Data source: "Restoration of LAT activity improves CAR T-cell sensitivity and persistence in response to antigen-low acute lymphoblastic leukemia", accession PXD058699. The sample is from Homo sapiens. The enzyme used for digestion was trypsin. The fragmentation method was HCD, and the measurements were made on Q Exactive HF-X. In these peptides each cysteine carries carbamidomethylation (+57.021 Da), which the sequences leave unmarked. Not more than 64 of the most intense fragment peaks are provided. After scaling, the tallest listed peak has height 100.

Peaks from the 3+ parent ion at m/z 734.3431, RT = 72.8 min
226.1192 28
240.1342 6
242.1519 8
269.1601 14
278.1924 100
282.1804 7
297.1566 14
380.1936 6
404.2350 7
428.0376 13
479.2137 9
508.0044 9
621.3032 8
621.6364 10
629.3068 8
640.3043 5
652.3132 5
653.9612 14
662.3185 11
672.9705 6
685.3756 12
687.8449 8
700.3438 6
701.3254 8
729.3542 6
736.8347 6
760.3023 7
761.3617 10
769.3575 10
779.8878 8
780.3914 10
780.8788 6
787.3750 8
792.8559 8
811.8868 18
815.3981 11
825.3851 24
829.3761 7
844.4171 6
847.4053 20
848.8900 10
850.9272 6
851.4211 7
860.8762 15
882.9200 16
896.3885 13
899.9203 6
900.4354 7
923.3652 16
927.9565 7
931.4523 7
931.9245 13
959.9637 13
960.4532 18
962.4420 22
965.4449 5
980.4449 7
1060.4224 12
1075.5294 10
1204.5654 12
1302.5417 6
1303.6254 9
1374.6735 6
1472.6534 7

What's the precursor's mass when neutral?
Result 2200.007 Da; calc: (m/z − 1.00728) × 3.

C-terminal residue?
It is arginine (R).

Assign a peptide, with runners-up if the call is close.
ALGPAATM(ox)AVELHYEEGS(ph)PR(+6) [0.99]

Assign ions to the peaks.
278.1924 [y2+] | 760.3023 [y6+] | 923.3652 [y7+] | 1060.4224 [y8+] | 1302.5417 [y10+] | 701.3254 [y11++] | 1472.6534 [y12+] | 736.8347 [y12++] | 860.8762 [y14++] | 896.3885 [y15++] | 931.9245 [y16++] | 980.4449 [y17++] | 653.9612 [y17+++] | 672.9705 [y18+++] | 242.1519 [b3+] | 729.3542 [b8+] | 404.2350 [y4-H3PO4+] | 662.3185 [y6-H3PO4+] | 825.3851 [y7-H3PO4+] | 962.4420 [y8-H3PO4+] | 1075.5294 [y9-H3PO4+] | 1204.5654 [y10-H3PO4+] | 1303.6254 [y11-H3PO4+] | 652.3132 [y11-H3PO4++] | 1374.6735 [y12-H3PO4+] | 687.8449 [y12-H3PO4++] | 761.3617 [y13-H3PO4++] | 811.8868 [y14-H3PO4++] | 847.4053 [y15-H3PO4++] | 882.9200 [y16-H3PO4++] | 931.4523 [y17-H3PO4++] | 959.9637 [y18-H3PO4++] | 226.1192 [internal GPA] | 240.1342 [internal PAA] | 297.1566 [internal GPAA] | 380.1936 [internal ELH]